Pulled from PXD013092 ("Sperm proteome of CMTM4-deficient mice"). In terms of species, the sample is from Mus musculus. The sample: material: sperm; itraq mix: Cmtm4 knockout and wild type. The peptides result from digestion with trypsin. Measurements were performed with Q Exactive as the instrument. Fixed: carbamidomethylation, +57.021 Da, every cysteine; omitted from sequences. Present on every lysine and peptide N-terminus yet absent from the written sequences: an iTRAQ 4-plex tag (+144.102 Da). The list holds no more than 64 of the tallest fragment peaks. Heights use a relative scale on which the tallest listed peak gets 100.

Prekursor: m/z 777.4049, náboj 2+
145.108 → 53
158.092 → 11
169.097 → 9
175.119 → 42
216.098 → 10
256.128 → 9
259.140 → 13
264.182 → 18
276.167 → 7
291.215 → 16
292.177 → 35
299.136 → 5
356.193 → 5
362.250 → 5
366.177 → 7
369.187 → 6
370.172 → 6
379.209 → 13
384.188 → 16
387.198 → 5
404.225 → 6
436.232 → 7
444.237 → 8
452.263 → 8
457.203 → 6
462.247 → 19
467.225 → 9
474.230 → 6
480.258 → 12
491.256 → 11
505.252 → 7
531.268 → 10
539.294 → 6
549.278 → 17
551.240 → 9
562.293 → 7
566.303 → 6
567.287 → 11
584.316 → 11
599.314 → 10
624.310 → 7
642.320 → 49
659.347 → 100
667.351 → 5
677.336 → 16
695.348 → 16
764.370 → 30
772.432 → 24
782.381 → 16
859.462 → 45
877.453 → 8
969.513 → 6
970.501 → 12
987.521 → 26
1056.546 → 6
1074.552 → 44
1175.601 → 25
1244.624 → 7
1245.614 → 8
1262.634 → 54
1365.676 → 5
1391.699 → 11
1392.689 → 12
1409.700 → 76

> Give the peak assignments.
* 175.119 = y1
* 276.167 = y2
* 404.225 = y3
* 491.256 = y4
* 562.293 = y5
* 659.347 = y6
* 772.432 = y7
* 859.462 = y8
* 987.521 = y9
* 1074.552 = y10
* 1175.601 = y11
* 1262.634 = y12
* 292.177 = b1
* 379.209 = b2
* 480.258 = b3
* 567.287 = b4
* 695.348 = b5
* 782.381 = b6
* 158.092 = y1-NH3
* 259.140 = y2-NH3
* 387.198 = y3-NH3
* 474.230 = y4-NH3
* 642.320 = y6-NH3
* 969.513 = y9-H2O
* 970.501 = y9-NH3
* 1056.546 = y10-H2O
* 1244.624 = y12-H2O
* 1245.614 = y12-NH3
* 462.247 = b3-H2O
* 549.278 = b4-H2O
* 677.336 = b5-H2O
* 764.370 = b6-H2O
* 877.453 = b7-H2O
* 264.182 = a1
* 452.263 = a3
* 539.294 = a4
* 667.351 = a5
* 169.097 = int. PA
* 216.098 = int. SQ
* 256.128 = int. PAS
* 384.188 = int. PASQ
* 145.108 = intact tag

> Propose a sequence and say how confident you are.
FSTSQSLPASQTR
Estimated confidence: 99%

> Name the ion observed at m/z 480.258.
The ion b3 gives the peak at m/z 480.258; it corresponds to the first 3 residues (FST), charge 1+.

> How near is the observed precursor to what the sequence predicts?
From the calculated m/z, 777.4056, an error of -0.9 ppm follows.